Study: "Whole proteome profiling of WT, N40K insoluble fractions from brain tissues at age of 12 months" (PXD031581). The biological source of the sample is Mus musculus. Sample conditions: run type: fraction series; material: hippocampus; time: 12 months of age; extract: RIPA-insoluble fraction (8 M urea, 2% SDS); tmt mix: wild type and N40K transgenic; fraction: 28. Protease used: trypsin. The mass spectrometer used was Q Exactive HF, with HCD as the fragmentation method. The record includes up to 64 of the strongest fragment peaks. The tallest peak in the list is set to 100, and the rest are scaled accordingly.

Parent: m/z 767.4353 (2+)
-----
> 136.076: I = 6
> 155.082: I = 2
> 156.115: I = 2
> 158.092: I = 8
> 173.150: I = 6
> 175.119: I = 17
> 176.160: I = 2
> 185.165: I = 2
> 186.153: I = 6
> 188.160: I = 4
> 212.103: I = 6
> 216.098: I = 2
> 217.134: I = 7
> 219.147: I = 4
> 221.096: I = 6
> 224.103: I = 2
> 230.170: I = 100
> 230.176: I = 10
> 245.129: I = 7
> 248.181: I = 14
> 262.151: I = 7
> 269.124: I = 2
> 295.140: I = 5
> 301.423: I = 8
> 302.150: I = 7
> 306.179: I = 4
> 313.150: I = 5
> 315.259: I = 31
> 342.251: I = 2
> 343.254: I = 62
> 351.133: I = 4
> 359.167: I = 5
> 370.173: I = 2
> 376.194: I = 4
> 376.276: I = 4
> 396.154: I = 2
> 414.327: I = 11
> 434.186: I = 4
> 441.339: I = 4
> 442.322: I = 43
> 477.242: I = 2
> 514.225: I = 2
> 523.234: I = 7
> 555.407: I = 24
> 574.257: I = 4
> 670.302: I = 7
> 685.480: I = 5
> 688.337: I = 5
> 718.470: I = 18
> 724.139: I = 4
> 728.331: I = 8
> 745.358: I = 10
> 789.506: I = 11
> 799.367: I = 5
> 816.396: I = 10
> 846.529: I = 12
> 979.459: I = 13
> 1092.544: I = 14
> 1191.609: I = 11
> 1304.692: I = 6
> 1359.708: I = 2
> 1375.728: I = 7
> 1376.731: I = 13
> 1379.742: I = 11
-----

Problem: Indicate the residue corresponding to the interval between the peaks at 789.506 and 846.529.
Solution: The gap is 57.023, which matches glycine (G), residue mass 57.021.

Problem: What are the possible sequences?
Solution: [TMT6plex]-LVIYAGPNTNSR, probability 0.99

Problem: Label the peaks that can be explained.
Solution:
mz,ion
136.076,imm. Y
155.082,int(GP)
158.092,y1-NH3
175.119,y1
212.103,int(PN)
216.098,int(NT)
230.170,tag ion
262.151,y2
269.124,int(GPN)
295.140,int(PNT-H2O)
313.150,int(PNT)
315.259,a1
343.254,b1
359.167,y3-NH3
370.173,int(GPNT)
376.194,y3
414.327,a2
442.322,b2
477.242,y4
514.225,int(PNTNS)
555.407,b3
574.257,y5-NH3
688.337,y6
718.470,b4
728.331,y7-NH3
745.358,y7
789.506,b5
799.367,y8-NH3
816.396,y8
846.529,b6
979.459,y9
1092.544,y10
1191.609,y11